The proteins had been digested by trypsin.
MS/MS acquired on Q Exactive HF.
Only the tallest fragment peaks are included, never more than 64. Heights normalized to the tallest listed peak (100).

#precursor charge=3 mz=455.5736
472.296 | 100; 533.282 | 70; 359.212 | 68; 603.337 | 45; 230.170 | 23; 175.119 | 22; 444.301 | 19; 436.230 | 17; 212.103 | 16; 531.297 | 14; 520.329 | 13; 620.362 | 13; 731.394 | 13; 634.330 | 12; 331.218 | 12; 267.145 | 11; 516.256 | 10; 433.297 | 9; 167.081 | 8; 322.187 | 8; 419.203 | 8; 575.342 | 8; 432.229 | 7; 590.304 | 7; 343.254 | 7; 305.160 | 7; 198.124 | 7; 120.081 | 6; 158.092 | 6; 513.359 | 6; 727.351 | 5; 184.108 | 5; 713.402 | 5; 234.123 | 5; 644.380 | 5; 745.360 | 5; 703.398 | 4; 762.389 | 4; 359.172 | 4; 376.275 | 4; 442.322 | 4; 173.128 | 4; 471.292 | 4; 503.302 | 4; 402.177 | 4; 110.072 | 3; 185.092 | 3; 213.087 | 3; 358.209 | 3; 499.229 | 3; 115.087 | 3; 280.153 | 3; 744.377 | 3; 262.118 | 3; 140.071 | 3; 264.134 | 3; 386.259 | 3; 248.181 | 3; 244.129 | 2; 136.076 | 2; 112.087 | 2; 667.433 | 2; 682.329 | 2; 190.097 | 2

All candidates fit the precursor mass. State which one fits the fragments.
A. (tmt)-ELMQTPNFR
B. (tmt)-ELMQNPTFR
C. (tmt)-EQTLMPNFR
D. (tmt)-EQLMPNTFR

Choose A, (tmt)-ELMQTPNFR. How many b and y ions does each candidate match? 11 for A, 8 for B, 6 for C and 5 for D.

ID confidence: very strong
Matched peaks: 175.119 -> y1 | 322.187 -> y2 | 436.230 -> y3 | 533.282 -> y4 | 267.145 -> y4++ | 634.330 -> y5 | 762.389 -> y6 | 359.212 -> b1 | 472.296 -> b2 | 603.337 -> b3 | 731.394 -> b4 | 158.092 -> y1-NH3 | 305.160 -> y2-NH3 | 419.203 -> y3-NH3 | 516.256 -> y4-NH3 | 744.377 -> y6-H2O | 745.360 -> y6-NH3 | 331.218 -> a1 | 444.301 -> a2 | 575.342 -> a3 | 703.398 -> a4 | 184.108 -> internal-PN-CO | 212.103 -> internal-PN | 234.123 -> internal-NF-CO | 262.118 -> internal-NF | 359.172 -> internal-PNF | 112.087 -> imm(R-NH3) | 120.081 -> imm(F) | 230.170 -> intact tag